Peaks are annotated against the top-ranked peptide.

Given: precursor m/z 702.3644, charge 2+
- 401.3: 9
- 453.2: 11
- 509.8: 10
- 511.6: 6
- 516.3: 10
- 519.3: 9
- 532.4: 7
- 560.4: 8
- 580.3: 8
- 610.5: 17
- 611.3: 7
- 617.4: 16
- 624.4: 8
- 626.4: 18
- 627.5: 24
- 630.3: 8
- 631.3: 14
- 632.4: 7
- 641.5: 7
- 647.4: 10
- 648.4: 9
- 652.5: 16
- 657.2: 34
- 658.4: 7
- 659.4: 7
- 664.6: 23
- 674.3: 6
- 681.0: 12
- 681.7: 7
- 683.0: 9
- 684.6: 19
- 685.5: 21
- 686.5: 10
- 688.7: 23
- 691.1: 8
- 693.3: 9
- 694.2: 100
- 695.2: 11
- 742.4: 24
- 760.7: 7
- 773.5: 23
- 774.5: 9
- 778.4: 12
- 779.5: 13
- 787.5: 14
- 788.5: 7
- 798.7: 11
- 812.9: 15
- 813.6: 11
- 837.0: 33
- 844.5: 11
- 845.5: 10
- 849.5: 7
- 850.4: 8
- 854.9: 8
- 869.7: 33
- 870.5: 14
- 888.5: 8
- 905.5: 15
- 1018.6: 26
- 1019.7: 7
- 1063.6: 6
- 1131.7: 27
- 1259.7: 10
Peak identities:
m/z 401.3: y3
m/z 516.3: y4
m/z 617.4: y5
m/z 773.5: y7
m/z 844.5: y8
m/z 560.4: b5
m/z 631.3: b6
m/z 787.5: b8
m/z 888.5: b9
m/z 532.4: a5
m/z 693.3: prec-H2O(2+)
m/z 632.4: b6 isotope
m/z 774.5: y7 isotope
m/z 788.5: b8 isotope
Matches: {"FLDALAGVTDPER": "very strong"}
Monoisotopic mass: 1402.7092 Da | Bonds covered: 5 of 12 | Protein: GMP synthase [glutamine-hydrolyzing] (guaA, A0A1E7YS28) | Position in protein: 283-295 | Taxon: Acidithiobacillus caldus | Observed mass: 1402.714 Da | Order not shown by the fragments: F1-L5, G7-V8, P11-R13

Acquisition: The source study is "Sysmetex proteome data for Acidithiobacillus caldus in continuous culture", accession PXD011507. The biological material was derived from Acidithiobacillus caldus. The sample: strain: DSM 8584; genome: GCF_000175575.2; setting: axenic continuous culture, 38 °C; medium: Mackintosh basal salt medium with 5 mM potassium tetrathionate, pH 2.0. Protease: trypsin. For these measurements the instrument was LTQ Orbitrap Elite and fragmentation was done by CID. Low-resolution MS/MS; allow 0.5 m/z on fragment masses.